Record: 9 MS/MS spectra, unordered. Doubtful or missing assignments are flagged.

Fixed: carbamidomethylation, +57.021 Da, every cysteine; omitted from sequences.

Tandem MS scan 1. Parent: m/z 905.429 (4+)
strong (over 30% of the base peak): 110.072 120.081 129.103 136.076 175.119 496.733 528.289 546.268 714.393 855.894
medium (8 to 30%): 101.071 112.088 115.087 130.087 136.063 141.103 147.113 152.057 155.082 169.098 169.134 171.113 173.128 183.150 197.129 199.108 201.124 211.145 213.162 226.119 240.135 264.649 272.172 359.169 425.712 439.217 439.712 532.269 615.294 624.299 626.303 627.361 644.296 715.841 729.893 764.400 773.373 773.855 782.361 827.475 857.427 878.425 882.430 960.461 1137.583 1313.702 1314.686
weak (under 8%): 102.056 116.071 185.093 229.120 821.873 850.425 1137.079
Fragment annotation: no ion series assigned
Leading candidate: unknown

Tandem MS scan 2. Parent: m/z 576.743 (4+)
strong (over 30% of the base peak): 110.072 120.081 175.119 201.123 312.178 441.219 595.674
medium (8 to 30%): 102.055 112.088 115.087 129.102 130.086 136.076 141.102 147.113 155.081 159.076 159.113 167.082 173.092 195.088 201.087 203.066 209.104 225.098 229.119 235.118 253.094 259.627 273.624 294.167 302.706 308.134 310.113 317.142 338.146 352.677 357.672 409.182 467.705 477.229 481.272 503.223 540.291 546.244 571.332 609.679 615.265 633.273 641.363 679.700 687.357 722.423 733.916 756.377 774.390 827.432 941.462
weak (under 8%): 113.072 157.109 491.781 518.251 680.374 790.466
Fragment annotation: no ion series assigned
Leading candidate: none found

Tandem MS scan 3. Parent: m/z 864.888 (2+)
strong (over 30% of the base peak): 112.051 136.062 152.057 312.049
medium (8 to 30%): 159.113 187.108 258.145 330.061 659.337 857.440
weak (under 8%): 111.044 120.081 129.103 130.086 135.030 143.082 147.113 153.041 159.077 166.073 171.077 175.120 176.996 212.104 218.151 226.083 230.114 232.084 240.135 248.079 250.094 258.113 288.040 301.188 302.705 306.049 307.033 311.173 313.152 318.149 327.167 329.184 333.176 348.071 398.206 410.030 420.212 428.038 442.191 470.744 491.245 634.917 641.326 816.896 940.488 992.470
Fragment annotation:
129.103 → y1-H2O
130.086 → y1-NH3
147.113 → y1
159.113 → a2
187.108 → b2
212.104 → internal AAS-H2O
218.151 → y2
230.114 → internal AAS
240.135 → b3-H2O
258.145 → b3
301.188 → a4
311.173 → b4-H2O
327.167 → internal PAAS
329.184 → b4
333.176 → y3
398.206 → b5-H2O
420.212 → y4
442.191 → internal PAASD
470.744 → y10-H3PO4^2
491.245 → y5
641.326 → y7-H2O
659.337 → y7
857.440 → y9
Leading candidate: SVAASTSST[Phospho]PTPAASDAK (0.80); SVAASTSS[Phospho]TPTPAASDAK (0.05); SVAASTS[Phospho]STPTPAASDAK (0.05); SVAAS[Phospho]TSSTPTPAASDAK (0.05)

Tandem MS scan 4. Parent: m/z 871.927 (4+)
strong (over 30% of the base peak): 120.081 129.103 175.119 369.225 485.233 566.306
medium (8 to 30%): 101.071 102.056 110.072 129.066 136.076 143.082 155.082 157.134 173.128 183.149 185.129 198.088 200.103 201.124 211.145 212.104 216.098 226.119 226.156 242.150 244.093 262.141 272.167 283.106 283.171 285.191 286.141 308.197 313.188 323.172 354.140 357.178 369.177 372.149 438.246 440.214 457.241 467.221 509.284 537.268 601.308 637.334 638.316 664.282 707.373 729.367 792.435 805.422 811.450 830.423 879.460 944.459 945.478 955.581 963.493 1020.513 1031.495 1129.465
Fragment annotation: no ion series assigned
Leading candidate: no confident match

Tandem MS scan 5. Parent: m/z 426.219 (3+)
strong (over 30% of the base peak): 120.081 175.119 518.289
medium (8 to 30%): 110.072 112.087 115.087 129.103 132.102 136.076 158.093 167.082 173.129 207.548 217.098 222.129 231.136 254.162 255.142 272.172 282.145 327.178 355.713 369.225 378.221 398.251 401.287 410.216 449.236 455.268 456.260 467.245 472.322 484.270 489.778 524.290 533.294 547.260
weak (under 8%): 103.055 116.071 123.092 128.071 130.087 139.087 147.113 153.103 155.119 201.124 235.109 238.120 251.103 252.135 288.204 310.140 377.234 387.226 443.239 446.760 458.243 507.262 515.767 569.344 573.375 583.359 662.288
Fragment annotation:
112.087 → imm R-NH3
158.093 → y1-NH3
173.129 → a2
175.119 → y1
201.124 → b2
254.162 → y2-H2O
255.142 → y2-NH3
272.172 → y2
282.145 → internal PSP
446.760 → y8-NH3^2
455.268 → y8^2
456.260 → y4
489.778 → y9-H3PO4^2
533.294 → y10-H3PO4^2
569.344 → y5
Leading candidate: LSS[Phospho]PSRIPSPR (0.98)
Theoretical neutral mass: 1275.6337 Da | Share of listed intensity explained: 31% | Order not fixed by the main ion series: L1-S2, P4-R6, P8-S9

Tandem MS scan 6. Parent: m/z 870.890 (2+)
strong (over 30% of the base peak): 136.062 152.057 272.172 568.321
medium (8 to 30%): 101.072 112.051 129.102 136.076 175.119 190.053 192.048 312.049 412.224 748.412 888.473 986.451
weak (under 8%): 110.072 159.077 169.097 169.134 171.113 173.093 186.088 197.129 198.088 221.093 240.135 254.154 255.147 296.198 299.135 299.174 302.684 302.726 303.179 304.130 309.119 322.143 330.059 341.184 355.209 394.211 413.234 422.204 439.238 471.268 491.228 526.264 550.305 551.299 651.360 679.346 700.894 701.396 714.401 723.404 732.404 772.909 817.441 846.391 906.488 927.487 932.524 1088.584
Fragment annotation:
101.072 → imm Q
171.113 → b2
175.119 → y1
299.174 → b3
303.179 → y2
394.211 → internal PPAQ
471.268 → y4
526.264 → b6-H3PO4
551.299 → y5-NH3
568.321 → y5
651.360 → y6-H3PO4
748.412 → y7-H3PO4
846.391 → y7
906.488 → y9-H3PO4
986.451 → y9-H2O
Leading candidate: LGQGTS[Phospho]IASPT[Phospho]PPAQR (0.40); LGQGTSIAS[Phospho]PT[Phospho]PPAQR (0.30); LGQGT[Phospho]SIASPT[Phospho]PPAQR (0.25)

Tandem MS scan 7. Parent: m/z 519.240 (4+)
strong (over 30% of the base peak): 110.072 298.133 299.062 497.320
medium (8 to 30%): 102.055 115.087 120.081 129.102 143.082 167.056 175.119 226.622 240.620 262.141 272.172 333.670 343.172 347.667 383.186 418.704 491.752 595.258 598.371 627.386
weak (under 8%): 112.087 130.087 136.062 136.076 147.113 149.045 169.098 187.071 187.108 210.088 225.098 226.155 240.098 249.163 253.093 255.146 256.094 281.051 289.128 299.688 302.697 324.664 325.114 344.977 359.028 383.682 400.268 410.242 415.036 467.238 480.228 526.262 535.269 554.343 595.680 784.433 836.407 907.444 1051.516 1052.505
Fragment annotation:
102.055 → imm E
110.072 → imm H
112.087 → imm R-NH3
115.087 → internal AA-CO
143.082 → internal AA
175.119 → y1
187.071 → internal AD
225.098 → internal DH-CO
226.155 → internal PK
240.620 → b4^2
249.163 → y4^2
253.093 → internal DH
255.146 → y2-NH3
272.172 → y2
289.128 → b5-H2O^2
298.133 → b5^2
299.688 → y5^2
343.172 → b3
347.667 → b6^2
383.186 → b7^2
383.682 → b7^2 isotope
400.268 → y3
418.704 → b8^2
480.228 → b4
491.752 → y9-H3PO4^2
497.320 → y4
535.269 → y10-H3PO4^2
595.258 → b5
598.371 → y5
784.433 → y7
836.407 → b8
907.444 → b9
Leading candidate: RADHDVAAASS[Phospho]EGETPKPR (0.80); RADHDVAAAS[Phospho]SEGETPKPR (0.15)

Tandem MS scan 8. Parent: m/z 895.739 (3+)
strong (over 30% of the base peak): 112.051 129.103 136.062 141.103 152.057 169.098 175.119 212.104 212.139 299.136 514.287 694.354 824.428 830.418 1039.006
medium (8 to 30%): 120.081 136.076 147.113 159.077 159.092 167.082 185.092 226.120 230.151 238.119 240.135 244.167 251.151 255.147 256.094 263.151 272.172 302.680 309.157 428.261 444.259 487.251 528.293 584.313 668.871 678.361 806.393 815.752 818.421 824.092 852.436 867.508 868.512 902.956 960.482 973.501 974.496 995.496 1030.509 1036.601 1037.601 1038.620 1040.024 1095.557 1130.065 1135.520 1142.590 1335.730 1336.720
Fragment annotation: no ion series assigned
Leading candidate: none found

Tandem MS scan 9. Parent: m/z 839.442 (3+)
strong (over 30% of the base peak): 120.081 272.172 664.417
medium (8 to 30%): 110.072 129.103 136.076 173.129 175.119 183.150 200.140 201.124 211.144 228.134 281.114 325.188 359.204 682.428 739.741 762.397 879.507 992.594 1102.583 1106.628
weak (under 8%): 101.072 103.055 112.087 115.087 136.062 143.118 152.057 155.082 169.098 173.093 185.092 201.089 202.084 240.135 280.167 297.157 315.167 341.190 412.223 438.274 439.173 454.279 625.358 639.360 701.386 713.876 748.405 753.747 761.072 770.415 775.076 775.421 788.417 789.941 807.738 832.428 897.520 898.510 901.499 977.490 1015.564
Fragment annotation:
101.072 → imm Q
112.087 → imm R-NH3
129.103 → b2^2
175.119 → y1
272.172 → y2
297.157 → internal SLN-H2O
315.167 → internal SLN
325.188 → internal PLN
341.190 → y3-H3PO4
412.223 → internal LNSP
438.274 → internal PLNI
439.173 → y3
454.279 → y4-H3PO4
664.417 → y6-H3PO4
701.386 → b6
713.876 → b13^2
762.397 → y6
770.415 → b14^2
788.417 → b7
879.507 → y8-H3PO4
901.499 → b8
977.490 → y8
992.594 → y9-H3PO4
1015.564 → b9
1102.583 → b10
1106.628 → y10-H3PO4
Leading candidate: KKEDSISLNSPLNISQPLIS[Phospho]PR (0.99)
Theoretical neutral mass: 2515.3047 Da | Share of listed intensity explained: 42% | Order not fixed by the main ion series: E3-I6, P11-N13, S15-Q16, P17-I19

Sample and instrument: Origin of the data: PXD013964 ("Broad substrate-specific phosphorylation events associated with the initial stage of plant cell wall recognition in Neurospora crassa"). Organism(s): Neurospora crassa. Analysis was carried out on Q Exactive.